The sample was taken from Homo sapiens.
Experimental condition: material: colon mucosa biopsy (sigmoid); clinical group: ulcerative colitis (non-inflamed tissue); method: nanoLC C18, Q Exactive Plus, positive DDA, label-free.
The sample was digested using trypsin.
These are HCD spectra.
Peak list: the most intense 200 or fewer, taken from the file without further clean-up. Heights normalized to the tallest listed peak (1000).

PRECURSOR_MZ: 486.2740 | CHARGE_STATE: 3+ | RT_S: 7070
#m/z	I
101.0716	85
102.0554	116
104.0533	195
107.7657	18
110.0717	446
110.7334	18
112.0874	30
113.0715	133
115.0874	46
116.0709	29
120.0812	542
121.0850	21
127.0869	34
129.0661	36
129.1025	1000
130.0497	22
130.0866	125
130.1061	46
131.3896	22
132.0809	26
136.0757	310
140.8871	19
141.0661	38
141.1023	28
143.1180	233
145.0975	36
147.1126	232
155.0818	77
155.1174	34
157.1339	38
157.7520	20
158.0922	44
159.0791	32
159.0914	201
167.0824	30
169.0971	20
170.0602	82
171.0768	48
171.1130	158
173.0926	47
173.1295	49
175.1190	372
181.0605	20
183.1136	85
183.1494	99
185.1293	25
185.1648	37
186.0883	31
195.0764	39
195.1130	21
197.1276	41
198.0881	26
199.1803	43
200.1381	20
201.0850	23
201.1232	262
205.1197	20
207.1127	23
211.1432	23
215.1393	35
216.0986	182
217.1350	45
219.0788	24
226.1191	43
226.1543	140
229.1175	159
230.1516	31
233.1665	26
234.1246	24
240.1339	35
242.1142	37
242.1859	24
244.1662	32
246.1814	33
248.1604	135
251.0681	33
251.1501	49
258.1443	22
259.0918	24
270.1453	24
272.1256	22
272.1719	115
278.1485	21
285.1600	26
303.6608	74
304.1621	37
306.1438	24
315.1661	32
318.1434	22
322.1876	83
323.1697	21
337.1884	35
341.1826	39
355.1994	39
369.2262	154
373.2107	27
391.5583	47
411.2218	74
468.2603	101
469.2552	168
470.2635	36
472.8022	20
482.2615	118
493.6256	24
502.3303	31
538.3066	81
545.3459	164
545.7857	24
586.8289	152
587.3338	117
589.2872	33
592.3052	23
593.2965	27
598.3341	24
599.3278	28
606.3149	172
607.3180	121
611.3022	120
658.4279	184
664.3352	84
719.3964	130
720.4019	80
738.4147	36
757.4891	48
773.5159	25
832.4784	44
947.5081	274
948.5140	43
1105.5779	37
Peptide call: VANPKDIIHFFR
Confidence in the match: 99%
PTMs: none | Theoretical neutral mass: 1455.7987 Da | Bond coverage: 10 of 11 | Source protein: Double-strand break repair protein MRE11 (MRE11, P49959) | Species: Homo sapiens | Observed mass: 1455.800 Da
Fragment assignments:
ion	m/z
F immonium	120.0812
H immonium	110.0717
y1	175.1190
y7	947.5081
a2	143.1180
y4	606.3149
y3	469.2552
b2	171.1130
y9++	586.8289
y5	719.3964
y4 isotope	607.3180
y9++ isotope	587.3338
y2	322.1876
y8++	538.3066
y5 isotope	720.4019
y4++	303.6608
y9+++	391.5583
y6	832.4784
y1-NH3	158.0922
y7 isotope	948.5140
internal PKD	341.1826
y4++ isotope	304.1621
b7	738.4147
y4-NH3	589.2872
R-NH3 immonium	112.0874
F immonium isotope	121.0850